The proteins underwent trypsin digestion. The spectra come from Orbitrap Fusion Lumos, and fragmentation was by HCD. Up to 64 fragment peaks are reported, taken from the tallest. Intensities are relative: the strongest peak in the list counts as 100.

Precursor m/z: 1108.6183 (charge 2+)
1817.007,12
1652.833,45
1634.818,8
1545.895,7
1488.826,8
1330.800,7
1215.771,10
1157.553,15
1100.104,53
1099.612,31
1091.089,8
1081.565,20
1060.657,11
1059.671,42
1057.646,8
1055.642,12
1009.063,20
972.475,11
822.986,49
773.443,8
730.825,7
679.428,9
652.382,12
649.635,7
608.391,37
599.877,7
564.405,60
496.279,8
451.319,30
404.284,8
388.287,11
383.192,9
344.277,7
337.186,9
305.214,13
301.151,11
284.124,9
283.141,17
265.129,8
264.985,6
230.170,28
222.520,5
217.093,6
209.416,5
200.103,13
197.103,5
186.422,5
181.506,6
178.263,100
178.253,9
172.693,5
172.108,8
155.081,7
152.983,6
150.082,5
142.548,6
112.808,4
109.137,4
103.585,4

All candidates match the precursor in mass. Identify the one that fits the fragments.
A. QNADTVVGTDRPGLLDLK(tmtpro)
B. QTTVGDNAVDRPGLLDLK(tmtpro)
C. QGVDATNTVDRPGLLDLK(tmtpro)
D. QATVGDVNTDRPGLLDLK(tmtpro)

The peptide is QATVGDVNTDRPGLLDLK(tmtpro) (D). b and y ions that find a matching peak: 8 for A, 8 for B, 9 for C and 15 for D.

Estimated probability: 99%
Peak identities: int PG 155.081, a2 172.108, b2 200.103, b3-H2O 283.141, b3-NH3 284.124, b3 301.151, intact tag 305.214, b4-NH3 383.192, y1 451.319, int PGLLD 496.279, y2 564.405, y3 679.428, y11^2 773.443, y12^2 822.986, y16^2 1009.063, y7 1059.671, prec-H2O^2 1099.612, prec-NH3^2 1100.104, b11 1157.553, y8 1215.771, y9 1330.800, y11 1545.895, b16-H2O 1634.818, b16 1652.833, y14 1817.007